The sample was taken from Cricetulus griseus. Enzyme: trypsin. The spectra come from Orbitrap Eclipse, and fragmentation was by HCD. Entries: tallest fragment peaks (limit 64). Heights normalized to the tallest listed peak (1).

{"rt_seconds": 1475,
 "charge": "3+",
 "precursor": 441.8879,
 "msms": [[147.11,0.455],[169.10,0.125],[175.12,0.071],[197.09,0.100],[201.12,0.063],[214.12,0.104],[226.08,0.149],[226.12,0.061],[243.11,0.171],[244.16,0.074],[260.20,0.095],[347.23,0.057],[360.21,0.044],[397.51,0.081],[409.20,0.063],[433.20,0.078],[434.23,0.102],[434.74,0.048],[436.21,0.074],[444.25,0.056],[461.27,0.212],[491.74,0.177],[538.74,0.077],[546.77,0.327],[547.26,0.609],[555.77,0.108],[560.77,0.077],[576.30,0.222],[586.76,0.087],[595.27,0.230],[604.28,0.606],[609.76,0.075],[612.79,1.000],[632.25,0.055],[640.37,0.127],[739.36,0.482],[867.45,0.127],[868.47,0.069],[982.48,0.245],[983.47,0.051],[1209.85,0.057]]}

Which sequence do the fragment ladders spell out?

Precursor m/z 441.8879, charge 3+, neutral mass 1322.642 Da.

Series: y; read from: C-terminus; start: water plus a proton (19.018):
y1 147.11: +128.09 = K
y2 260.20: +113.09 = L/I
y3 347.23: +87.03 = S
y4 461.27: +114.04 = N
y5 576.30: +115.03 = D
y6 739.36: +163.06 = Y
y7 867.45: +128.09 = K
y8 982.48: +115.03 = D
From: last y ion; to: whole peptide (MH+); difference: 341.17 = unidentified residues

These steps get as far as <gap 341.17>DKYDNSLK, leaving the gaps open. Any L could be I.

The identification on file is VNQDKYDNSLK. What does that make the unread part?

The gap of 341.17 is VNQ, calculated 341.170.
Its calculated mass is 1322.647 Da, and the precursor gives 1322.642.

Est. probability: 99%
Peak labels:
y1 147.11
y2 260.20
y3 347.23
y4 461.27
y5 576.30
y6 739.36
y7 867.45
y7^2 434.23
y8 982.48
y8^2 491.74
y9^2 555.77
y10^2 612.79
b2 214.12
y4-NH3 444.25
y9-H2O^2 546.77
y9-NH3^2 547.26
y10-NH3^2 604.28
b2-NH3 197.09
p-NH3^3 436.21
internal SL 201.12
internal NQ 243.11